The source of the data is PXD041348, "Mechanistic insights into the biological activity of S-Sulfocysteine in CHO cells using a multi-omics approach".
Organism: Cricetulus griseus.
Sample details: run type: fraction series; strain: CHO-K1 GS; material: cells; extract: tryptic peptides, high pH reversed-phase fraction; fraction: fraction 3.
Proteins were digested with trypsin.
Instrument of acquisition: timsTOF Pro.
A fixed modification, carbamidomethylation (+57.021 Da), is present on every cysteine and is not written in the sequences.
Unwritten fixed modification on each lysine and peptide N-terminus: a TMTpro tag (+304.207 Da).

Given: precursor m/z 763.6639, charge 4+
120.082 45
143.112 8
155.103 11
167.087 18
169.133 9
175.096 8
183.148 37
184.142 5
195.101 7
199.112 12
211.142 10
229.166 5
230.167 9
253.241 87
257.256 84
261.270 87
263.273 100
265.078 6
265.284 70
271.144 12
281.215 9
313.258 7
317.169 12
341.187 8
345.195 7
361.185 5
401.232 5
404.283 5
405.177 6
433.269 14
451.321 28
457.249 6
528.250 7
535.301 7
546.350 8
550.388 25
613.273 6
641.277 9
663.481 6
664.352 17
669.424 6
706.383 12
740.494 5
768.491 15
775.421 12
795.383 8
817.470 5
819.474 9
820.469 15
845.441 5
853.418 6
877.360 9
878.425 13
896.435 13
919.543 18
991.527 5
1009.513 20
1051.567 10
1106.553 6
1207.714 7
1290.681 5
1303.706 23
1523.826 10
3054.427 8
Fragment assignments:
y1 +K: 451.32
y2 +V: 550.39
y3 +L: 663.48
y5(2+) +MA: 433.27
y9: 1303.71
b2 +ET: 535.30
b3 +E: 664.35
b4 +M: 795.38
b5 +T: 896.44
b6 +L: 1009.51
b7 +P: 1106.55
b9 +IA: 1290.68
b5-H2O: 878.43
b6-H2O: 991.53
Putative IDs:
1. ETEMTLPIAMDLVPPEDMALVK 0.99
PTMs: only the fixed ones
Calculated monoisotopic mass: 3050.6239 Da
Precursor mass error: +0.8 ppm
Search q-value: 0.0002
Order not shown by the fragments: E1-T2, I8-A9, M10-V13, P14-D17, M18-A19